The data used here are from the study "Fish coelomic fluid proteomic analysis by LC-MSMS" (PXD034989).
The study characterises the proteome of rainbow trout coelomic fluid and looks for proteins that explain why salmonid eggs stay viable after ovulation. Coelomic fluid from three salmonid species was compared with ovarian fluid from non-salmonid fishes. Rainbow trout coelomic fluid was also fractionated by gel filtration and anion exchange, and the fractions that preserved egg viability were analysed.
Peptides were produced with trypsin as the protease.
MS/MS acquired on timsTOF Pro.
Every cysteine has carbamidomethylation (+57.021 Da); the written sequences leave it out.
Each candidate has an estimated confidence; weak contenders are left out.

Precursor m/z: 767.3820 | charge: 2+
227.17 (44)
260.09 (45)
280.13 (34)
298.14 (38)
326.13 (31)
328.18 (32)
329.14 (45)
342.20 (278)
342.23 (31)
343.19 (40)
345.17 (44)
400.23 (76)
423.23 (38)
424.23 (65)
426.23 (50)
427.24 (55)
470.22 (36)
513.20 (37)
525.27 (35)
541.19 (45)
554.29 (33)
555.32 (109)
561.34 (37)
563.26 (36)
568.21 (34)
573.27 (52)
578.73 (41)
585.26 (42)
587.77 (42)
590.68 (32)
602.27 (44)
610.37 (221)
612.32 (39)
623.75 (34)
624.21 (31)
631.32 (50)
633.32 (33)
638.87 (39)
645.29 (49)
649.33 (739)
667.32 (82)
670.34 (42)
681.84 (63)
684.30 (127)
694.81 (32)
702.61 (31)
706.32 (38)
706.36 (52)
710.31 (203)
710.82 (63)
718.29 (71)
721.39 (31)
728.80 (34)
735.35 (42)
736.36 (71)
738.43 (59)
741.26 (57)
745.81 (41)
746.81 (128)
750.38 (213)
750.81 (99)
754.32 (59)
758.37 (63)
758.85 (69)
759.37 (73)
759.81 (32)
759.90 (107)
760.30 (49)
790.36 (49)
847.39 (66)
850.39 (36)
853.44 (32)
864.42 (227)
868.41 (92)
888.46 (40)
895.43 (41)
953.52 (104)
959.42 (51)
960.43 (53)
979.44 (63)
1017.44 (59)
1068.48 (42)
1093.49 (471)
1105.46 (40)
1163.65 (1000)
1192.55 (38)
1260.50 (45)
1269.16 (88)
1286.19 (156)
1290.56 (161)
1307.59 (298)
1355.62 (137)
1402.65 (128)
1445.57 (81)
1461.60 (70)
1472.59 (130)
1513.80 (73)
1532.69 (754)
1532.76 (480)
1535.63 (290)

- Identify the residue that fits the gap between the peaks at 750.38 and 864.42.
  A residue mass of 114.04, that of asparagine (N), matches the observed gap of 114.04.

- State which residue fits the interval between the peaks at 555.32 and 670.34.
  Subtraction gives 115.02, which matches the residue mass of aspartate (D) (115.03).

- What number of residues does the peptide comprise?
  Residue count: 13.

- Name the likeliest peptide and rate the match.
  LLDVNDNTPEFTR
Confidence: secure, 99%
Next best: -

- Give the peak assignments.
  {"y5": 649.33, "y9": 1093.49, "y11": 1307.59, "b3": 342.20, "y7": 864.42, "y6": 750.38, "y11-NH3": 1290.56, "y12-H2O": 1402.65, "b5": 555.32, "b8-NH3": 868.41, "y7-NH3": 847.39, "precursor-H2O 2+": 758.37, "y8": 979.44, "y5-H2O": 631.32, "y11-H2O 2+": 645.29, "DVN internal": 329.14, "y10-H2O 2+": 587.77, "b6": 670.34, "y3": 423.23, "y10": 1192.55}

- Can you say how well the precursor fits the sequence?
  That is an error of +1.5 ppm, since the calculated m/z is 767.3808.